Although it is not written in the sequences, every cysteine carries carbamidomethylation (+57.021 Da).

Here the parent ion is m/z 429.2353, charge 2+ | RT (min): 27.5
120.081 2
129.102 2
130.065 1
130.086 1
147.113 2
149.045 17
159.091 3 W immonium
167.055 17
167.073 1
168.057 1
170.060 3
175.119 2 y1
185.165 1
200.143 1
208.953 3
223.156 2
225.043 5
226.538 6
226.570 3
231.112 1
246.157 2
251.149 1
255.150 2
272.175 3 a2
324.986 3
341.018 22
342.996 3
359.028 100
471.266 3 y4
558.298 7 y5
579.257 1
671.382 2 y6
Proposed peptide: WLSPAQR 90%
Modifications: none | Theoretical neutral mass: 856.4555 Da | Precursor error: +0.6 ppm | Matched intensity: 9% | Bond coverage: 4 of 6 | Residues the ladder does not order: P4-Q6

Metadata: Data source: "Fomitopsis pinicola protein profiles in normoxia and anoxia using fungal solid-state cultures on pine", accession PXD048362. The sample originates from Fomitopsis pinicola. Digestion of the proteins employed trypsin. The mass spectrometer was Orbitrap Exploris 480.